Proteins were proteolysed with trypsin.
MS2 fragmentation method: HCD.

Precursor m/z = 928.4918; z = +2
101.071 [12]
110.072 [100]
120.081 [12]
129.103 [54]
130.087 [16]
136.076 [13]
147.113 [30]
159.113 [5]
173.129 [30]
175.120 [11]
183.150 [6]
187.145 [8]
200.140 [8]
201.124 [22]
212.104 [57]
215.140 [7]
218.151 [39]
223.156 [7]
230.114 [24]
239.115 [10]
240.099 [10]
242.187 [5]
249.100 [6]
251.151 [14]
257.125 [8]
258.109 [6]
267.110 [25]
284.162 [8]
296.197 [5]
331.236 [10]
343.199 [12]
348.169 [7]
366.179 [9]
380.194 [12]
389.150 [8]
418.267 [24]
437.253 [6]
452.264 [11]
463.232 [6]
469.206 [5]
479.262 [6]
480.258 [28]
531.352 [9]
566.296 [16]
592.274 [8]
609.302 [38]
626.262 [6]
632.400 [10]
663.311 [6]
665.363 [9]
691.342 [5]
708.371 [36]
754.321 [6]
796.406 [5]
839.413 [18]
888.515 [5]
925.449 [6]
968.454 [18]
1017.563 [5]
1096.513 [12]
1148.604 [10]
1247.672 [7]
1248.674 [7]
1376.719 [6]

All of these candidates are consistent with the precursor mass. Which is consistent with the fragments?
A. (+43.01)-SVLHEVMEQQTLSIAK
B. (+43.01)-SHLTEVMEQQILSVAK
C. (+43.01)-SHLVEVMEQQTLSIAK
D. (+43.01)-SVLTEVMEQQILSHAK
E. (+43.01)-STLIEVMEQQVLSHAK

A
Matched ions (b and y): 20 for A, 2 for B, 18 for C, 4 for D and 2 for E.

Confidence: confident, 99%
Interpreted peaks: Q immonium 101.071, H immonium 110.072, y1-H2O 129.103, y1-NH3 130.087, y1 147.113, TL-CO internal 187.145, y2-H2O 200.140, y2-NH3 201.124, b2-H2O 212.104, TL internal 215.140, y2 218.151, LH-CO internal 223.156, b2 230.114, HE-CO internal 239.115, EQ-H2O internal 240.099, HE-H2O internal 249.100, LH internal 251.151, QQ internal 257.125, EQ internal 258.109, HE internal 267.110, y3 331.236, b3 343.199, HEV-H2O internal 348.169, HEV internal 366.179, LHE internal 380.194, MEQ internal 389.150, y4 418.267, a4 452.264, VLHE internal 479.262, b4 480.258, y5 531.352, y10-NH3^2 566.296, b5 609.302, y6 632.400, b11^2 663.311, b6 708.371, b7 839.413, y8 888.515, b8 968.454, y9 1017.563, b9 1096.513, y10 1148.604, y11 1247.672, y11 13C 1248.674, y12 1376.719